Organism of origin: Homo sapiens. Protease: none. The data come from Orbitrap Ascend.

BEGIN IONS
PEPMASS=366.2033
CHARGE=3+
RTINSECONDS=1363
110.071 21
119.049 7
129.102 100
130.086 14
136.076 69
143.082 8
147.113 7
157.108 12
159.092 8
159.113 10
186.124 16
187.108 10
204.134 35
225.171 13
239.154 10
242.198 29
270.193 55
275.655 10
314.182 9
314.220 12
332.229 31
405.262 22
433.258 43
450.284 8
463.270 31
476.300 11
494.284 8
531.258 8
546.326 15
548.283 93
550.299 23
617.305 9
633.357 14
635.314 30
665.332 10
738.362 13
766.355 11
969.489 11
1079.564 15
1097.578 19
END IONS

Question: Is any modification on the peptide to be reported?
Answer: Yes, it is modified: amidation on the C-terminus.

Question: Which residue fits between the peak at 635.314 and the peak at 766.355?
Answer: The residue mass of methionine (M) is 131.040, which matches the gap of 131.041.

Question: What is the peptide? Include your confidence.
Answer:
1) RLYDSMKGK-[-0.9840] - near certain, 99%

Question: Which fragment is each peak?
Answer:
mz,ion
129.10,y1-NH3
548.28,b4
136.08,Imm-Y
270.19,b2
433.26,b3
635.31,b5
242.20,a2
405.26,a3
186.12,y2-NH3
738.36,a6
314.22,y3-NH3
766.36,b6
617.31,b5-H2O
531.26,b4-NH3